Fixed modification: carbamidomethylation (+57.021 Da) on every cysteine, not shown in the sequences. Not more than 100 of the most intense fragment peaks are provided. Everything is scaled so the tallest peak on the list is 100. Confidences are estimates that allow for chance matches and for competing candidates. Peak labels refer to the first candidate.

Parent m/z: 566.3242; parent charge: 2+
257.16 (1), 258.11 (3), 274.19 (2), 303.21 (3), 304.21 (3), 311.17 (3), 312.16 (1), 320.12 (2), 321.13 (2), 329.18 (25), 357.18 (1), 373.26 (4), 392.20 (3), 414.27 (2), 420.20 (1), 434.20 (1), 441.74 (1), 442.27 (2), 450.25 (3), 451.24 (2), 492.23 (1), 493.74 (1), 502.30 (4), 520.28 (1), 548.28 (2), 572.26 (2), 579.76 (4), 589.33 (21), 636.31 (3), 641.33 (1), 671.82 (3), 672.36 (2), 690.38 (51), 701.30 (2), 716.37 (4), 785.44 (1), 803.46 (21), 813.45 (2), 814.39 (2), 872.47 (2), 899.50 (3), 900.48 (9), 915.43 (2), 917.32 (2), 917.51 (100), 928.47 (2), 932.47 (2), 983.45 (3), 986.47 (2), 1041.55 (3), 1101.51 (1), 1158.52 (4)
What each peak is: 257.16 -> y2-NH3; 274.19 -> y2; 311.17 -> b3-H2O; 312.16 -> b3-NH3; 329.18 -> b3; 373.26 -> y3; 414.27 -> a4; 442.27 -> b4; 450.25 -> y8-H2O++; 502.30 -> y4; 589.33 -> y5; 690.38 -> y6; 803.46 -> y7; 899.50 -> y8-H2O; 900.48 -> y8-NH3; 917.51 -> y8
Proposed peptide: TINLTSEVVR
Reliability: firm, 99%
Formula: C48H86N14O17
Theoretical neutral mass: 1130.6295 Da
Precursor mass error: +3.8 ppm
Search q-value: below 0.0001
Source protein: DUF6484 domain-containing protein (MXAN_2094, Q1DAK1)
Position in protein: 55-64
Species: Myxococcus xanthus
Neutral mass: 1130.634 Da
Order not fixed by the main ion series: T1-I2, V9-R10
Apparently also in the isolation window: AEGVALGDATLEHMER (3+), giving 258.11 -> b3; 357.18 -> b4; 572.26 -> y4; 701.30 -> y5; 814.39 -> y6; 915.43 -> y7; 986.47 -> y8; 1158.52 -> y10

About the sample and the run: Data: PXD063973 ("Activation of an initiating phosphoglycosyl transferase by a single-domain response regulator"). Material from Myxococcus xanthus DK 1622 was analysed. The sample: strain: DK1622 background; material: cells. Proteins were cut into peptides with trypsin. Fragmentation: HCD; instrument: Orbitrap Exploris 480.